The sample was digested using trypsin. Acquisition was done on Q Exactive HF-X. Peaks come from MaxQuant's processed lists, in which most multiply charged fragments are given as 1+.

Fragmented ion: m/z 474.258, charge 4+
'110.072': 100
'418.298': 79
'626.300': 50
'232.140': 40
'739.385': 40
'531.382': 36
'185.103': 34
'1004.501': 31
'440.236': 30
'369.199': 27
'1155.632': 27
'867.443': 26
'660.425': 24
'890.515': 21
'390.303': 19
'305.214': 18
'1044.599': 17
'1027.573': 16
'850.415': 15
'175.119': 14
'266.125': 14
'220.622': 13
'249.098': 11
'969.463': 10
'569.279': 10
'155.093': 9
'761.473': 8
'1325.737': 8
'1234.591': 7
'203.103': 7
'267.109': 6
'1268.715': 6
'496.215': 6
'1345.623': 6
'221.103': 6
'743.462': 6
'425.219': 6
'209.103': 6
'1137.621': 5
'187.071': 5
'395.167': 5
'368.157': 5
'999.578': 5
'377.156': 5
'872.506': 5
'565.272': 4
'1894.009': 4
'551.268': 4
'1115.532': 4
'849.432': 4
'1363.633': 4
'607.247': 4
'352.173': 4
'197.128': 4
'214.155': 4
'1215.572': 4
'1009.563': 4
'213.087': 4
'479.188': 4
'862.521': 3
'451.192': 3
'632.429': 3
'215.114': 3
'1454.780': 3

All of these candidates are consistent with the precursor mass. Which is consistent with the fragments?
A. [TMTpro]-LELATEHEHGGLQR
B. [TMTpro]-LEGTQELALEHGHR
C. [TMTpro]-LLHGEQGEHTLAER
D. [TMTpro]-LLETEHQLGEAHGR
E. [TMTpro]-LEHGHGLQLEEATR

Best fit: D
Matched fragment ions of the b and y series: 4 for A, 4 for B, 4 for C, 23 for D and 2 for E.

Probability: 0.99
Annotated peaks: Imm-H 110.07, b1 418.30, y6 626.30, y2 232.14, y7 739.39, b2 531.38, y3++ 185.10, y9 1004.50, y4 440.24, y3 369.20, b7 1155.63, y8 867.44, b3 660.43, b5 890.52, a1 390.30, whole tag 305.21, b6 1027.57, y8-NH3 850.42, y1 175.12, int(HQ) 266.13, y4++ 220.62, int(EH-H2O) 249.10, y5 569.28, b4 761.47, b9 1325.74, y11 1234.59, int(EH) 267.11, b8 1268.72, int(TEHQ) 496.22, y12-H2O 1345.62, b4-H2O 743.46, y8-H2O++ 425.22, int(AH) 209.10, b7-H2O 1137.62, int(GE) 187.07, int(EHQ) 395.17, int(TEH) 368.16, a6 999.58, int(EHQ-H2O) 377.16, b5-H2O 872.51, parent 1894.01, y5-H2O 551.27, y10-H2O 1115.53, y8-H2O 849.43, y12 1363.63, y3-NH3 352.17, b6-H2O 1009.56, a5 862.52, a3 632.43, y2-NH3 215.11, b10 1454.78